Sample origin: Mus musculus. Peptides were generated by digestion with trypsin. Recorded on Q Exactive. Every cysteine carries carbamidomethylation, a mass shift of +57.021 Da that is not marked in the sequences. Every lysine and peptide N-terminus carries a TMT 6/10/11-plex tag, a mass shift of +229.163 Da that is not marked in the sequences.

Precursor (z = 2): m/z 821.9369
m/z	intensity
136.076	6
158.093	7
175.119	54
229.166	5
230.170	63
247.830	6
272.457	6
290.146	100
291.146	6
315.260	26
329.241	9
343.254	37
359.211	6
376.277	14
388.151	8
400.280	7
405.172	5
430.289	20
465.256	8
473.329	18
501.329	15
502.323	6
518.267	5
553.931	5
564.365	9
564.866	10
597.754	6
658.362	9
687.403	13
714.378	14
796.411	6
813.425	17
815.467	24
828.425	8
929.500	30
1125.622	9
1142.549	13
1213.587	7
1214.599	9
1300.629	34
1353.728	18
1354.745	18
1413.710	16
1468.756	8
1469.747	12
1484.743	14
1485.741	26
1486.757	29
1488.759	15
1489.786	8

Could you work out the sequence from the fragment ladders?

A precursor at m/z 821.9369 with charge 2+ means a neutral mass of 1641.859 Da.

Start at 19.018 (water plus a proton) and follow the y series from the C-terminus:
y1 175.119: +156.101 = R
y2 290.146: +115.027 = D
y3 405.172: +115.026 = D
y? 714.378: +309.206 = an unread stretch
y? 828.425: +114.047 = N
y? 1142.549: +314.124 = maybe Q + W; order not shown
y? 1213.587: +71.038 = A
y? 1300.629: +87.042 = S
From the final y ion to the whole peptide (MH+): 342.24 = L/I with the terminal +229.16

Starting from a proton (1.007), the b series reads from the N-terminus:
b1 343.254: +342.247 = L/I with the terminal +229.16
b2 430.289: +87.035 = S
b3 501.329: +71.040 = A
b4 687.403: +186.074 = W
b5 815.467: +128.064 = Q
b6 929.500: +114.033 = N
b8 1125.622: +196.122 = maybe P + V; order not shown
b10 1353.728: +228.106 = maybe D + L/I, or E + V, or M + P; order not shown
b11 1468.756: +115.028 = D
Subtracting water and the last b ion from MH+: 156.10 = R

The complement of y 405.172 lies 113.08 from b 1125.622: L/I

Combined: LSAWQN[196.122 Da]LDDR. These steps give only the mass of each gap. I and L are not distinguished.

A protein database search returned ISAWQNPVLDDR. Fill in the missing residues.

Gap 196.122 -> PV (196.121)
Whole peptide: calculated 1641.868 Da, measured 1641.859.

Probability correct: 0.99
Ions assigned: y1-NH3 (158.093), y1 (175.119), whole tag (230.170), y2 (290.146), a1 (315.260), b1 (343.254), y3-NH3 (388.151), y3 (405.172), b2 (430.289), a3 (473.329), b3 (501.329), b4 (687.403), y6 (714.378), precursor-NH3^2 (813.425), b5 (815.467), y7 (828.425), b6 (929.500), b8 (1125.622), y9 (1142.549), y10 (1213.587), y10 isotope (1214.599), y11 (1300.629), b10 (1353.728), b11 (1468.756), b11 isotope (1469.747)